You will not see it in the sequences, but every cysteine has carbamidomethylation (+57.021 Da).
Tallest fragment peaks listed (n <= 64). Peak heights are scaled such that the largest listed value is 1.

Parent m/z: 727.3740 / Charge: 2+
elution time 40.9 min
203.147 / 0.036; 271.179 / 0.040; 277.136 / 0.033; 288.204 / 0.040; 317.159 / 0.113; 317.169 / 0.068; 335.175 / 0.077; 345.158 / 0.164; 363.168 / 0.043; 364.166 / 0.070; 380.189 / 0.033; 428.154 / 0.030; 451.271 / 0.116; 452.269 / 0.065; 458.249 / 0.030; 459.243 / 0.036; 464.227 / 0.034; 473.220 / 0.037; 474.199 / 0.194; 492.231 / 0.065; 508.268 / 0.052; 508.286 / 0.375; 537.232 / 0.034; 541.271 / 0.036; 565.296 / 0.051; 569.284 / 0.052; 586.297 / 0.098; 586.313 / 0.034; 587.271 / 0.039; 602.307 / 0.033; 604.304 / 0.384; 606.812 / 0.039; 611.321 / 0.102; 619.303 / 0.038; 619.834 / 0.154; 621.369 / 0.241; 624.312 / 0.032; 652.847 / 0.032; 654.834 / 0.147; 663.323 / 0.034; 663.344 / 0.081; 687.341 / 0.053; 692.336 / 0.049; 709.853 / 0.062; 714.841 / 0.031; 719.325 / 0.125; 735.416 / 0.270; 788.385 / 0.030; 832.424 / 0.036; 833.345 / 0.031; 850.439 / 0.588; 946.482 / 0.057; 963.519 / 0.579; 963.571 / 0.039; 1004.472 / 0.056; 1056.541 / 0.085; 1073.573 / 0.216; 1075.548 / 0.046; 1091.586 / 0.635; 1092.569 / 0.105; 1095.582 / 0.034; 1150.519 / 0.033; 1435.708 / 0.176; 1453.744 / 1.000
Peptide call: AGSFQLDNLGYLR, probability 99%
Mods: none | Chemical formula: C65H100N18O20 | Theoretical neutral mass: 1452.7361 Da | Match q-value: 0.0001 | Protein: Flagellar hook protein FlgE (flgE, P35806) | Species: Caulobacter vibrioides | Observed mass: 1452.733 Da | Residues the ladder does not order: A1-G2, L12-R13
Identified fragments:
1453.744 → parent
1091.586 → y(9)
850.439 → y(7)
963.519 → y(8)
604.304 → b(6)
508.286 → y(4)
735.416 → y(6)
621.369 → y(5)
1073.573 → y(9)-H2O
474.199 → b(5)-NH3
345.158 → b(4)-H2O
619.834 → y(10)^2
654.834 → y(11)-NH3^2
719.325 → b(7)
451.271 → y(3)
611.321 → y(10)-NH3^2
586.297 → b(6)-H2O
663.344 → y(11)^2
946.482 → y(8)-NH3
363.168 → b(4)
271.179 → y(2)-NH3
288.204 → y(2)
587.271 → b(6)-NH3
473.220 → b(5)-H2O
832.424 → y(7)-H2O

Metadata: The specimen is from Caulobacter vibrioides NA1000. Sample conditions: strain: NA1000; medium: PYE. Proteins were cut into peptides with trypsin. MS instrument: timsTOF Pro.